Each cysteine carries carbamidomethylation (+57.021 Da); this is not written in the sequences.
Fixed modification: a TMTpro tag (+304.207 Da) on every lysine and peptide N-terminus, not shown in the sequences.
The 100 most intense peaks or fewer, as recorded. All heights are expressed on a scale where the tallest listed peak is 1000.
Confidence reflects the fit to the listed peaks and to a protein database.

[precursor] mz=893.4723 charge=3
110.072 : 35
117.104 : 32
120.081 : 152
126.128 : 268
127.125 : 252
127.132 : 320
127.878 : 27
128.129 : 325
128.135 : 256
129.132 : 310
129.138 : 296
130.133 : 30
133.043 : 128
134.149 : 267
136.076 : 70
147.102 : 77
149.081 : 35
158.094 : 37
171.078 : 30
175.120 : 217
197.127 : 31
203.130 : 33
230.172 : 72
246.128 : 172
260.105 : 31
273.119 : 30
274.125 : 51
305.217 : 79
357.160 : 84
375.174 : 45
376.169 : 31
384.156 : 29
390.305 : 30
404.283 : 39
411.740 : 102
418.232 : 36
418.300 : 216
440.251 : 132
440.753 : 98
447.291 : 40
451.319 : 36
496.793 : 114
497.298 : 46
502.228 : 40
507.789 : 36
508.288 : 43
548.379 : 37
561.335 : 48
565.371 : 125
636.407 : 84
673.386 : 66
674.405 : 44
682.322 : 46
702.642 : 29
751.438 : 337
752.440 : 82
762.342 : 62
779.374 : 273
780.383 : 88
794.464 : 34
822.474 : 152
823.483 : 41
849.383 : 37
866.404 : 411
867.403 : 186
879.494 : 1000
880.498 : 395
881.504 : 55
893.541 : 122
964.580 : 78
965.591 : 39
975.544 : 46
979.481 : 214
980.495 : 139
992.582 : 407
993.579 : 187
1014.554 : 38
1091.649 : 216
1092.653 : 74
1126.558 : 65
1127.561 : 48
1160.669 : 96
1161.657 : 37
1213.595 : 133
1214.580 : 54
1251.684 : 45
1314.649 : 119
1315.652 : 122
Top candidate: LFADAGLVCITSFISPYTQDR (prob. 99%)
Elemental formula: C115[13C]7H189N27[15N]2O36S | Calculated mass: 2677.3746 Da | Precursor error: +7.6 ppm | Intensity explained: 82% | Cleavages seen: 17 of 20 | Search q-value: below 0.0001 | Observed mass: 2677.395 Da
Fragment annotation:
y1	175.120
y5	682.322
y6	779.374
y7	866.404
y8	979.481
y9	1126.558
y10	1213.595
y11	1314.649
b1	418.300
b2	565.371
b3	636.407
b4	751.438
b5	822.474
b6	879.494
b7	992.582
b8	1091.649
b9	1251.684
y1-NH3	158.094
y2-NH3	273.119
y4-NH3	502.228
y6-NH3	762.342
y7-NH3	849.383
a1	390.305
a7	964.580
CI-CO internal	246.128
CI internal	274.125
CIT-H2O internal	357.160
CIT internal	375.174
F immonium	120.081
C(cam) immonium	133.043
Y immonium	136.076
intact tag	305.217
tag reporter	126.128
tag reporter	127.125
tag reporter	127.132
tag reporter	128.129
tag reporter	128.135
tag reporter	129.132
tag reporter	129.138
tag reporter	130.133
tag reporter	134.149
b4 13C	752.440
y6 13C	780.383
b5 13C	823.483
y7 13C	867.403
b6 13C	880.498
b6 13C2	881.504
a7 13C	965.591
b7 13C	993.579
b8 13C	1092.653
y9 13C	1127.561
y11 13C	1315.652

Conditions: Organism(s): Mus musculus. Conditions of this sample: material: medial prefrontal cortex. Protein digestion was performed with trypsin. Analysis was carried out on Orbitrap Fusion Lumos.